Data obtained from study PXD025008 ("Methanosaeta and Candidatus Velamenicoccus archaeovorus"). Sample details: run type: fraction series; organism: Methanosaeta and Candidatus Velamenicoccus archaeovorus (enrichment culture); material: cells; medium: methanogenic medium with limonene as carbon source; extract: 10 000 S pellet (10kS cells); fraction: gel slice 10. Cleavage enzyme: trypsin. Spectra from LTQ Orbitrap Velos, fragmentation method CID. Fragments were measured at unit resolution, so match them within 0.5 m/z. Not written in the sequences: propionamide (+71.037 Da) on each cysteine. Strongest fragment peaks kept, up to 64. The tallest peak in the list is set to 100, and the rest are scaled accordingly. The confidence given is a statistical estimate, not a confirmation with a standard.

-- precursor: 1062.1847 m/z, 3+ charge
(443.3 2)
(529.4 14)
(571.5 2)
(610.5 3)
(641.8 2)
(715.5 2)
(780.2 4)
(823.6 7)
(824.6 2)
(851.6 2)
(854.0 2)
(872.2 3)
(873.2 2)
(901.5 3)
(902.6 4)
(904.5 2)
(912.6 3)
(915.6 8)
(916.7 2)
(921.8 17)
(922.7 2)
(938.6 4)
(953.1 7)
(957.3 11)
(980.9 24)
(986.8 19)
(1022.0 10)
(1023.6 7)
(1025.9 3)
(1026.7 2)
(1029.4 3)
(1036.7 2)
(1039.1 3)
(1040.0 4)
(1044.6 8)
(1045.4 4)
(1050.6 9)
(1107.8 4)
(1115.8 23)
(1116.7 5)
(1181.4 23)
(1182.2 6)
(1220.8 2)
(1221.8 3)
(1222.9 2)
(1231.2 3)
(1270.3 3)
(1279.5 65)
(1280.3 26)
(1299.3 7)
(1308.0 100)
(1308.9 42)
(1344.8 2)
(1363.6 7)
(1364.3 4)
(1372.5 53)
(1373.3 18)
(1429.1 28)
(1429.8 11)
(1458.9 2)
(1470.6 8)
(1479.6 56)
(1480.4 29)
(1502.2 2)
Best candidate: VQTLEGPVMTSEAPVSFEKESSGATAATMTK
Confidence in the match: 99%
Modified residues: none
Theoretical neutral mass: 3183.5315 Da
Error: +0.2 ppm
Bond coverage: 12 of 30
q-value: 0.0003
Precursor neutral mass: 3183.532 Da
Fragment annotation:
- y26++, 1308.0
- y25++, 1279.5
- y29++, 1479.6
- y27++, 1372.5
- y28++, 1429.1
- y29-H2O+++ or y29-NH3+++, 980.9
- y23++, 1181.4
- y29+++, 986.8
- y18++, 921.8
- y19++, 957.3
- y20++, 1022.0
- y16++, 823.6
- y9, 851.6
- y13++, 641.8
- b5, 571.5